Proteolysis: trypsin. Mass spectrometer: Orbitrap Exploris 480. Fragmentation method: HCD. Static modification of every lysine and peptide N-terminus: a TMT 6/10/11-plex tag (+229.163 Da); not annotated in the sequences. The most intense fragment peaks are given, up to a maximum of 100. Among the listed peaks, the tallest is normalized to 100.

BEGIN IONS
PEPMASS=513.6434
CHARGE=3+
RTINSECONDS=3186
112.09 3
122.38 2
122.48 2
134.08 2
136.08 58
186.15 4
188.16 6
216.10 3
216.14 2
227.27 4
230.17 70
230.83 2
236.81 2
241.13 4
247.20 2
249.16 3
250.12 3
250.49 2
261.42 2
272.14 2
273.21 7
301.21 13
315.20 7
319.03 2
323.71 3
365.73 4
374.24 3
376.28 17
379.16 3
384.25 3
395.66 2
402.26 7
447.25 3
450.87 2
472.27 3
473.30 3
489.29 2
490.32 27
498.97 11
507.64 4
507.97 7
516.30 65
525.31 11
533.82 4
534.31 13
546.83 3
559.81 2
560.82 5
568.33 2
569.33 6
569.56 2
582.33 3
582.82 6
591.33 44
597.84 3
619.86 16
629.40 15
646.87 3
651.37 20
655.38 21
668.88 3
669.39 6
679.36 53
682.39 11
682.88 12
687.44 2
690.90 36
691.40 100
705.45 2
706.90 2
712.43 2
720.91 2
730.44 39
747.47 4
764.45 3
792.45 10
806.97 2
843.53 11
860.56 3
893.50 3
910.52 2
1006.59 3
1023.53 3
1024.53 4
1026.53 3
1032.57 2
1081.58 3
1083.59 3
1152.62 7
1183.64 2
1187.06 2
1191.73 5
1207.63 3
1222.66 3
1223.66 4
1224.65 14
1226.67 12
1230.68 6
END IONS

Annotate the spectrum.
112.09 Imm-R-NH3, 136.08 Imm-Y, 216.10 int TN, 230.17 whole tag, 273.21 a1, 301.21 b1, 315.20 y3-NH3++, 323.71 y3++, 365.73 y4-NH3++, 374.24 y4++, 376.28 y1, 379.16 int TNY, 384.25 b2-H2O, 402.26 b2, 473.30 y2-NH3, 490.32 y2, 507.64 p-H2O+++, 507.97 p-NH3+++, 516.30 b3, 525.31 b7++, 534.31 int YITR, 560.82 y7-NH3++, 569.33 y7++, 582.33 b8++, 619.86 y8++, 629.40 y3-NH3, 651.37 a4, 679.36 b4, 730.44 y4-NH3, 747.47 y4, 764.45 a5, 792.45 b5, 843.53 y5-NH3, 860.56 y5, 893.50 b6, 1006.59 y6-NH3, 1032.57 b7-NH3

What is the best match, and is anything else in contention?
ATNYITRNK
Match confidence: high

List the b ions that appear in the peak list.
b1, b2, b3, b4, b5, b6, b7 and b8.